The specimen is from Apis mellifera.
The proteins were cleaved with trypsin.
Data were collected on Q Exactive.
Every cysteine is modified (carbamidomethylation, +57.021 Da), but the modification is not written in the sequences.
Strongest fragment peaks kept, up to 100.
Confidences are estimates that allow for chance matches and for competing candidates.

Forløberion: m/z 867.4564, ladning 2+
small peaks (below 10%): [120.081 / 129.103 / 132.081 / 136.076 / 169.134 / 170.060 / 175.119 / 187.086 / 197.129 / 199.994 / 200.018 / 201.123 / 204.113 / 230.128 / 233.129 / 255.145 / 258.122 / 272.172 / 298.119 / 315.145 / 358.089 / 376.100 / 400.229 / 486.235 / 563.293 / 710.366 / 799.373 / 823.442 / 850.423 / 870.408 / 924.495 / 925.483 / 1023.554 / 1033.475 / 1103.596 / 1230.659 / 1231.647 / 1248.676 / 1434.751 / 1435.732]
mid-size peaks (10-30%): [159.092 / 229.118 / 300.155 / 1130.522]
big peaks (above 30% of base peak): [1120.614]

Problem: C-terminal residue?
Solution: Arginine (R)

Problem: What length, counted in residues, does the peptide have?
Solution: The peptide has 14 residues.

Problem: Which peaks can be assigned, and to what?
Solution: 175.119 = y1+ +R | 272.172 = y2+ +P | 400.229 = y3+ +Q | 563.293 = y4+ +Y | 710.366 = y5+ +F | 823.442 = y6+ +L | 924.495 = y7+ +T | 1023.554 = y8+ +V | 1120.614 = y9+ +P | 1248.676 = y10+ +Q | 1434.751 = y11+ +W | 229.118 = b2+ +DL | 300.155 = b3+ +A | 486.235 = b4+ +W | 255.145 = y2-NH3+ | 1103.596 = y9-NH3+ | 1230.659 = y10-H2O+ | 1231.647 = y10-NH3+ | 201.123 = a2+ | 169.134 = int PV-CO | 197.129 = int PV | 230.128 = int AW-CO | 258.122 = int AW | 315.145 = int WQ | 120.081 = immonium F | 136.076 = immonium Y | 159.092 = immonium W

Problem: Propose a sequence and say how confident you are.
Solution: DLAWQPVTLFYQPR (99%)

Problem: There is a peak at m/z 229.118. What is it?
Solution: m/z 229.118 corresponds to b2+, i.e. the first 2 residues (DL), charge 1+.

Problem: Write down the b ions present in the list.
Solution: b2, b3 and b4.